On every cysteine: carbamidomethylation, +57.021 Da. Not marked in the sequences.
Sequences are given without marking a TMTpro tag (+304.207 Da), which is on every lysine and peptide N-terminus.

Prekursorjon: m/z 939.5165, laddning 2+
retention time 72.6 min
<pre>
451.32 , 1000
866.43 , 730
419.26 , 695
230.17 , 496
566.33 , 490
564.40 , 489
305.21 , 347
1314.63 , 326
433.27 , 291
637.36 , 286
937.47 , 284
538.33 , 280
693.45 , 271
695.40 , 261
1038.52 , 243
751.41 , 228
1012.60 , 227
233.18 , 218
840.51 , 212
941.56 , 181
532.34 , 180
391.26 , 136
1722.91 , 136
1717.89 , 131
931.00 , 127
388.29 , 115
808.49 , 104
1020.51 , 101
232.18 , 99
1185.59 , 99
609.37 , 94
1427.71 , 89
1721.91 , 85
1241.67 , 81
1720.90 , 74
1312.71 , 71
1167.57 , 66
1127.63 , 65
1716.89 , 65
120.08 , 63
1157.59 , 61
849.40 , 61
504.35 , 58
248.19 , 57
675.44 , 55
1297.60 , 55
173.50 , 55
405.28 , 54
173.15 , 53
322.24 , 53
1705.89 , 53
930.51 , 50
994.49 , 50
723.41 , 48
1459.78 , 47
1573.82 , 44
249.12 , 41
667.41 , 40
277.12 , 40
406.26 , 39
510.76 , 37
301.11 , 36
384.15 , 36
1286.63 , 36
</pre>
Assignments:
y1 +K: 451.32
y2 +I: 564.40
y3 +E: 693.45
y4 +F: 840.51
y5 +T: 941.56
y6 +A: 1012.60
y7 +D: 1127.63
y8 +N: 1241.67
y9 +A: 1312.71
y10 +F: 1459.78
b1 +N: 419.26
b2 +F: 566.33
b3 +A: 637.36
b4 +N: 751.41
b5 +D: 866.43
b6 +A: 937.47
b7 +T: 1038.52
b8 +F: 1185.59
b9 +E: 1314.63
b10 +I: 1427.71
y3-H2O: 675.44
b5-NH3: 849.40
b7-H2O: 1020.51
b8-H2O: 1167.57
b9-NH3: 1297.60
a1: 391.26
a2: 538.33
a3: 609.37
a4: 723.41
a8: 1157.59
a9: 1286.63
precursor-H2O++: 930.51
precursor-NH3++: 931.00
TF internal: 249.12
FE internal: 277.12
AND internal: 301.11
imm. F: 120.08
whole tag: 305.21
Peptide matches: {"NFANDATFEIK": "99%"}
Mods: only the fixed ones
Error: +0.2 ppm
Measured neutral mass: 1877.018 Da
Order taken from the database: none

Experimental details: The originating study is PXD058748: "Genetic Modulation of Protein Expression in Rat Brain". Material from Rattus norvegicus was analysed. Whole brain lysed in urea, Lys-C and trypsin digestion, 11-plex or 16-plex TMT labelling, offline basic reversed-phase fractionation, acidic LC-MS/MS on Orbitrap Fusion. Sample details: material: whole brain. Enzyme used for proteolysis: trypsin. Mass spectrometer Orbitrap Fusion, fragmentation HCD.